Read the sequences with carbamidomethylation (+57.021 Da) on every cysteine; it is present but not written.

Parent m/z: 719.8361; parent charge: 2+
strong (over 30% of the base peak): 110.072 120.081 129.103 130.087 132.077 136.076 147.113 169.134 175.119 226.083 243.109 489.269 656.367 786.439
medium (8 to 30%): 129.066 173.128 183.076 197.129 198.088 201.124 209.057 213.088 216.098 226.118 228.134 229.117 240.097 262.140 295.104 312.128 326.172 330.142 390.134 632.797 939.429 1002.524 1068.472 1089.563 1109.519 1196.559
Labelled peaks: no assignments
Putative peptide: unassigned

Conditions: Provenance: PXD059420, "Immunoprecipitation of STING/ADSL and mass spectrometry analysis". The biological material was derived from Homo sapiens. Recorded for this sample: strain: BT-549; material: cells; genotype: Flag-STING expression; treatment: anti-Flag immunoprecipitation. Enzyme used for proteolysis: trypsin. The instrument in this experiment was LTQ Orbitrap Elite; ions were fragmented by HCD.